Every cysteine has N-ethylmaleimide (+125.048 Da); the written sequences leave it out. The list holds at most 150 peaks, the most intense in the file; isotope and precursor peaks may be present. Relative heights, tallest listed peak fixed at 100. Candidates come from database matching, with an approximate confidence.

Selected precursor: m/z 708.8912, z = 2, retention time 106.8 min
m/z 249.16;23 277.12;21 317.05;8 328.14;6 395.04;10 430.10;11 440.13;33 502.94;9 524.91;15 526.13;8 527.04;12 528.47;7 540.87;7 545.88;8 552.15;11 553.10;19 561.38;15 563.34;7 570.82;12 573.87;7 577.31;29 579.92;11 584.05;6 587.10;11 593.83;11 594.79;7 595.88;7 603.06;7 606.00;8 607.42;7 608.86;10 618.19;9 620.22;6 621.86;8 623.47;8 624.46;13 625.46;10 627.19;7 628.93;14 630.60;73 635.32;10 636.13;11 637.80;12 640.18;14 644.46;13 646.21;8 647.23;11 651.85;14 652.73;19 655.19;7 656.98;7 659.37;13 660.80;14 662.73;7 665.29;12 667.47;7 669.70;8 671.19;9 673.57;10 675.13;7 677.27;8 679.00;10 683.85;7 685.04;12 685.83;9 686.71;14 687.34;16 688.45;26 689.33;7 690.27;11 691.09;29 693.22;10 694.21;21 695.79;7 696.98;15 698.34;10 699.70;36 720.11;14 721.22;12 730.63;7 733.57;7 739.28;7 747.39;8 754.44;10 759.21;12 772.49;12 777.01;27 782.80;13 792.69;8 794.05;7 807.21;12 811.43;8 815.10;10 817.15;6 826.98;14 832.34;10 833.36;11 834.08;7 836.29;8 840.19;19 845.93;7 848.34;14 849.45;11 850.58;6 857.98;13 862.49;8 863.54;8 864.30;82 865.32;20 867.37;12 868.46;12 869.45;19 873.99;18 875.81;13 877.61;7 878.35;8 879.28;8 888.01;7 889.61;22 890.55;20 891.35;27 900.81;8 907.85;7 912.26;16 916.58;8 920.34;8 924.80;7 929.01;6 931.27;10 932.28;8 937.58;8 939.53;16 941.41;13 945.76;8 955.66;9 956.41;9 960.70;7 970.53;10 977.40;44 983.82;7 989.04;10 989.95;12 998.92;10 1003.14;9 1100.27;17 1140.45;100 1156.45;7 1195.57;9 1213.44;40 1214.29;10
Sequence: IYYISAEFLIGK
Posterior probability: 75%
Close rivals: LYYISAEFLIGK (25%)
Fragment matches (best match):
ion	m/z
y(10)	1140.45
y(8)	864.30
y(9)	977.40
b(10)	1213.44
prec-H2O++	699.70
b(3)	440.13
y(5)	577.31
b(2)	277.12
y(8) 13C	865.32
b(7)	840.19
b(4)	553.10
b(9)	1100.27
b(5)	640.18
y(4)	430.10
b(6)-H2O	693.22
b(10) 13C	1214.29
b(10)-H2O	1195.57
y(3)	317.05

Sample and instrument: The protease here was trypsin. Instrument: Orbitrap Fusion Lumos (fragmentation by CID). Fragment tolerance: 0.5 m/z.